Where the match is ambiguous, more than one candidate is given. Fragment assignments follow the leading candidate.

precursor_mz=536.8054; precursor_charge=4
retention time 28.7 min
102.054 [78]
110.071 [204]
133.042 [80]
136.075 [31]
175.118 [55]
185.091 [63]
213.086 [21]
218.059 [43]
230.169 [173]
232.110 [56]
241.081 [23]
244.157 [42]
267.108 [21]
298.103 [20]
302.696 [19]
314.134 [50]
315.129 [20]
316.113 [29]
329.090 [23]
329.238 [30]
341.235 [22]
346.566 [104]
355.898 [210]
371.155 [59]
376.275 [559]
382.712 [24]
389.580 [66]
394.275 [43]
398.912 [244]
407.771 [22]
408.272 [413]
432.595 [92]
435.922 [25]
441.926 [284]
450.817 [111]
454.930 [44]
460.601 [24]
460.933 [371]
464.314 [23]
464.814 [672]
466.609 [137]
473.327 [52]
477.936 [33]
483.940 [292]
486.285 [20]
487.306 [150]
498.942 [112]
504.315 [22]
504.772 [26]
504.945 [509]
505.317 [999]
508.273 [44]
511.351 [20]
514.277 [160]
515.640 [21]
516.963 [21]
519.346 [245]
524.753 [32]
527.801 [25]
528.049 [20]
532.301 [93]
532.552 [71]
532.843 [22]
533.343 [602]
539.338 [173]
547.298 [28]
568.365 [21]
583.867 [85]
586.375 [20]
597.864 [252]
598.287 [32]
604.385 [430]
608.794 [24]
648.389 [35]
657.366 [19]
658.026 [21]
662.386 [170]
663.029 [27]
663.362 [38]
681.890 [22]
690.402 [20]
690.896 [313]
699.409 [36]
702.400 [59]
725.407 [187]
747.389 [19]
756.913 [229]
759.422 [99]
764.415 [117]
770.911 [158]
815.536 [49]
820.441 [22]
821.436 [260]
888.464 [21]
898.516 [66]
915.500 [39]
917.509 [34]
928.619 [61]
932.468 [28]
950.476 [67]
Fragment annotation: 376.275: y1, 505.317: y2, 604.385: y3, 302.696: y3(2+), 764.415: y4, 382.712: y4(2+), 821.436: y5, 950.476: y6, 608.794: y8(2+), 329.238: b1, 815.536: b3, 408.272: b3(2+), 928.619: b4, 464.814: b4(2+), 533.343: b5(2+), 355.898: b5(3+), 597.864: b6(2+), 398.912: b6(3+), 662.386: b7(2+), 441.926: b7(3+), 690.896: b8(2+), 460.933: b8(3+), 770.911: b9(2+), 514.277: b9(3+), 820.441: b10(2+), 547.298: b10(3+), 487.306: y2-H2O, 244.157: y2-H2O(2+), 586.375: y3-H2O, 747.389: y4-NH3, 932.468: y6-H2O, 681.890: b8-H2O(2+), 532.301: p-H2O(4+), 532.552: p-NH3(4+), 218.059: internal GC[Carbamidomethyl], 267.108: internal HE, 298.103: internal EEG-H2O, 316.113: internal EEG, 102.054: immonium E, 110.071: immonium H, 133.042: immonium C(cam), 230.169: cleaved tag
Proposed sequence: [TMT6plex]-VK[TMT6plex]EIHEEGC[Carbamidomethyl]VEK[TMT6plex]
Confidence in the match: confident, 99%
Molecular formula: C85[13C]12H161N20[15N]3O28S
Monoisotopic mass: 2143.1916 Da
Matched intensity: 66%
Cleavages seen: 10 of 11
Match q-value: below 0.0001
Protein match: CD63 antigen (CD63, Q76B49)
Position in protein: 183-194
Stretches of unproven order: K2-E3

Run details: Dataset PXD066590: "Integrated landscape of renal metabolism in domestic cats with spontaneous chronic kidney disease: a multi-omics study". Sample source (organism): Felis catus. The peptides result from digestion with trypsin. Data were collected on Orbitrap Fusion Lumos.